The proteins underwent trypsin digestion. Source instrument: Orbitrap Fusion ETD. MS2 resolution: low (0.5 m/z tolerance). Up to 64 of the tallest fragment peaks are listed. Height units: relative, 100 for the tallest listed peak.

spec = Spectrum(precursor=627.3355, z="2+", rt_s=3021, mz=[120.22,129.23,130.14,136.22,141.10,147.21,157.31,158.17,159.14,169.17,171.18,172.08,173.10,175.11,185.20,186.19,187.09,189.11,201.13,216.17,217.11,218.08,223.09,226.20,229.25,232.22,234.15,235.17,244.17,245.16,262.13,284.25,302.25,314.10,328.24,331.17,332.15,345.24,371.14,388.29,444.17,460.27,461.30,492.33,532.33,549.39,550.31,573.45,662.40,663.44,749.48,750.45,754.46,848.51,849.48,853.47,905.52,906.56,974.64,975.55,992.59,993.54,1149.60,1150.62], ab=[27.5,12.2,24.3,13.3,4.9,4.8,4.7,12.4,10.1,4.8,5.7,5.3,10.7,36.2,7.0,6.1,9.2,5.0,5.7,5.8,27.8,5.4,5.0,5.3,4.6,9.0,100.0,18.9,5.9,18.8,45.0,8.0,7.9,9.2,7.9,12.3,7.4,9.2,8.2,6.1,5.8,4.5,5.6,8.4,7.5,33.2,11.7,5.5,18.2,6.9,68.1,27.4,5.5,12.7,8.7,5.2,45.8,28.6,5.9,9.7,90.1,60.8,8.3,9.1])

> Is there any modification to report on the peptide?
Negative.

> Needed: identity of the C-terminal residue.
That is arginine (R).

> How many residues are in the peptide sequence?
12 residues long.

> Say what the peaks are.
[(175.11, "y1"), (345.24, "y3"), (492.33, "y4"), (549.39, "y5"), (662.40, "y6"), (749.48, "y7"), (848.51, "y8"), (905.52, "y9"), (992.59, "y10"), (262.13, "b2"), (158.17, "y1-NH3"), (328.24, "y3-NH3"), (532.33, "y5-NH3"), (974.64, "y10-H2O"), (975.55, "y10-NH3"), (244.17, "b2-H2O"), (245.16, "b2-NH3"), (331.17, "b3-H2O"), (388.29, "b4-H2O"), (234.15, "a2"), (120.22, "imm. F"), (550.31, "y5 13C"), (663.44, "y6 13C"), (750.45, "y7 13C"), (849.48, "y8 13C"), (906.56, "y9 13C"), (993.54, "y10 13C")]

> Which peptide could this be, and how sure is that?
NFSGVSLGFGLR [99%]

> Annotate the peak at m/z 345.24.
The m/z 345.24 peak is y3, meaning the last 3 residues (GLR), charge 1+.

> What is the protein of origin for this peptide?
Penicillin-binding protein (BB050_03649, A0AAC9D4T0, Flavobacterium anhuiense), residues 299 to 310 (not unique: other genes encoding it, 2).

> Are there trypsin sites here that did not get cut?
Missed cleavages: none.